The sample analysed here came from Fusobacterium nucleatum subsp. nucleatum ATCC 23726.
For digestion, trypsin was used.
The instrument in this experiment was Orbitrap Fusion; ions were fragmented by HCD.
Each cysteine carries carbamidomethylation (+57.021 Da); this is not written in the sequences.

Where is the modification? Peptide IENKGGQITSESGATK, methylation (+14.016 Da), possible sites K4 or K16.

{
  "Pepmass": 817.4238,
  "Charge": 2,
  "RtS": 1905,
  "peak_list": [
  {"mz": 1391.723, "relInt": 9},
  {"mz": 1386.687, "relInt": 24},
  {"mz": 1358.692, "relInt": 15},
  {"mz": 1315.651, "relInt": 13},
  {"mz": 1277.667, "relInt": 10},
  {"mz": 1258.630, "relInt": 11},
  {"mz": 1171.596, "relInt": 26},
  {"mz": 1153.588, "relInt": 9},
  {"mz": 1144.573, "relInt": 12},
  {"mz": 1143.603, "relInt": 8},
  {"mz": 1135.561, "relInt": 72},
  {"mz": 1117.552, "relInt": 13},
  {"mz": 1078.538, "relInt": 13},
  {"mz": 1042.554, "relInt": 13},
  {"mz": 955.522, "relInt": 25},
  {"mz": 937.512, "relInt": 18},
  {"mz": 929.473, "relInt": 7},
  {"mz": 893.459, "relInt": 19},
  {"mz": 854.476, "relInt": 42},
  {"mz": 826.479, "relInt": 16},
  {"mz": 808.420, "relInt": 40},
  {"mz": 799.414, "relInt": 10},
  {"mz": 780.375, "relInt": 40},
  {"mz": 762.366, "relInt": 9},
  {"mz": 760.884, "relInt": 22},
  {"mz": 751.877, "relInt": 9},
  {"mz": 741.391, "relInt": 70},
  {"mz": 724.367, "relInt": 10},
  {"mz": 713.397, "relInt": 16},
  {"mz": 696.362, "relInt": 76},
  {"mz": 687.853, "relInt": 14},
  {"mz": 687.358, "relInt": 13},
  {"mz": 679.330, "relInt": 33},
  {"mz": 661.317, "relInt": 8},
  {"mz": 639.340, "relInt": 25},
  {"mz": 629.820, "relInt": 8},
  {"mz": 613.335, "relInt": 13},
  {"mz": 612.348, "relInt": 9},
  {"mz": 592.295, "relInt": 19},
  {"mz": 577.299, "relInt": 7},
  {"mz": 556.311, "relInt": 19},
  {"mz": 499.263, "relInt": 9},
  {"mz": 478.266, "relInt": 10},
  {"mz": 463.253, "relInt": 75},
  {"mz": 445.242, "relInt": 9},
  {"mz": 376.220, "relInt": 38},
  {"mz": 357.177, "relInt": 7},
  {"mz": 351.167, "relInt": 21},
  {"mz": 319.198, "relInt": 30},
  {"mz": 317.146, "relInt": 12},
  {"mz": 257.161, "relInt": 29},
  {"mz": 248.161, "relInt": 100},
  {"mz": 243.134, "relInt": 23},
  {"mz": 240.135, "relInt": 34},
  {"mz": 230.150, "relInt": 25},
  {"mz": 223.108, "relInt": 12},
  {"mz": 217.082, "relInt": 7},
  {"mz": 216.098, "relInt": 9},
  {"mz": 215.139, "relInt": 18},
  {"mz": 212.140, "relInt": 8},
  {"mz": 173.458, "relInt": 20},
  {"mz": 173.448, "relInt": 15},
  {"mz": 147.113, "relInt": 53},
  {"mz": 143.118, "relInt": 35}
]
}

Assigned site K4: IENK(me)GGQITSESGATK. The ions y2 at 248.161, y5 at 463.253 and y12 at 1135.561 fit K4 and not K16.

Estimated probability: 90%
Identified fragments: 248.161 -> y2, 696.362 -> y14 2+, 463.253 -> y5, 1135.561 -> y12, 741.391 -> b7, 147.113 -> y1, 854.476 -> b8, 780.375 -> y8, 808.420 -> p-H2O 2+, 376.220 -> y4, 679.330 -> y7, 319.198 -> y3, 257.161 -> internal-NK(me), 1171.596 -> b11, 955.522 -> b9, 230.150 -> y2-H2O, 639.340 -> y13 2+, 1386.687 -> b14, 243.134 -> b2, 760.884 -> y15 2+, 556.311 -> b5, 592.295 -> y6, 893.459 -> y9, 215.139 -> a2, 937.512 -> b9-H2O, 826.479 -> a8, 713.397 -> a7, 1358.692 -> a14, 687.853 -> y14-NH3 2+, 1315.651 -> b13, 1117.552 -> y12-H2O, 1042.554 -> b10, 687.358 -> y14-H2O 2+, 613.335 -> b6, 1078.538 -> y11, 317.146 -> internal-SGAT, 1258.630 -> b12, 724.367 -> b7-NH3, 478.266 -> b9 2+, 1277.667 -> y13, 445.242 -> y5-H2O, 751.877 -> y15-H2O 2+, 1153.588 -> b11-H2O, 216.098 -> internal-SGA, 762.366 -> y8-H2O, 1391.723 -> y14, 629.820 -> b12 2+, 661.317 -> y7-H2O, 1143.603 -> a11, 577.299 -> b11-H2O 2+, 217.082 -> internal-SE, 357.177 -> b3